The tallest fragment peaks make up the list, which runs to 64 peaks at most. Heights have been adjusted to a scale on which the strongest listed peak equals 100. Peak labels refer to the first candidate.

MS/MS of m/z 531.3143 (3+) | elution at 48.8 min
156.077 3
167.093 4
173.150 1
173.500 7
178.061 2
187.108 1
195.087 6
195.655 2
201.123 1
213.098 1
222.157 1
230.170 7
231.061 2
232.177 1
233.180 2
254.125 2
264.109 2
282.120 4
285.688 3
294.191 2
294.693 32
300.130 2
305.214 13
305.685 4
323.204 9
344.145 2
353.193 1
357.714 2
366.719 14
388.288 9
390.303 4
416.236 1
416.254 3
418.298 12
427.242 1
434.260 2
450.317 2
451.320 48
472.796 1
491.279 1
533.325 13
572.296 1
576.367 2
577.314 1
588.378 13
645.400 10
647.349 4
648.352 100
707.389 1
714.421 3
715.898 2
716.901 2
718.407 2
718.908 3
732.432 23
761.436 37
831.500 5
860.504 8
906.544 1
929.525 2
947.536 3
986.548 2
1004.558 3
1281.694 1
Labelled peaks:
451.320  y(1) +K[+304.2071]
588.378  y(2) +H
294.693  y(2)²⁺
645.400  y(3) +G
323.204  y(3)²⁺
732.432  y(4) +S
366.719  y(4)²⁺
831.500  y(5) +V
416.254  y(5)²⁺
472.796  y(6)²⁺ +I
418.298  b(1) +[+304.2071]-I
533.325  b(2) +D
648.352  b(3) +D
761.436  b(4) +I
860.504  b(5) +V
947.536  b(6) +S
1004.558  b(7) +G
714.421  y(4)-H2O
357.714  y(4)-H2O²⁺
929.525  b(6)-H2O
986.548  b(7)-H2O
390.303  a(1)
167.093  int GH-CO
187.108  int VS
195.087  int GH
231.061  int DD
264.109  int SGH-H2O
282.120  int SGH
344.145  int DDI
305.214  whole tag
Suggested sequence: [+304.2071]-IDDIVSGHK[+304.2071] [0.99]
PTMs: a TMTpro tag on the N-terminus and a TMTpro tag on K9 | Formula: C58[13C]14H120N14[15N]4O21 | Monoisotopic mass: 1590.9227 Da | Precursor error: -1.0 ppm | Intensity explained: 83% | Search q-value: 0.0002 | Source protein: T-complex protein 1 subunit gamma (Cct3, Q6P502) | Organism: Rattus norvegicus | Measured neutral mass: 1590.921 Da | Order not fixed by the main ion series: none

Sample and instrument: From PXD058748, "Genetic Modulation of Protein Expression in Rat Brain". Organism(s): Rattus norvegicus. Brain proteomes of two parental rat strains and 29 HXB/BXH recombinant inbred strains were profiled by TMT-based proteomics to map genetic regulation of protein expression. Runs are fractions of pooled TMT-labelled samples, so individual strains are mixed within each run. Conditions of this sample: material: whole brain. Protein cleavage by trypsin. Data were collected with HCD fragmentation on Orbitrap Fusion.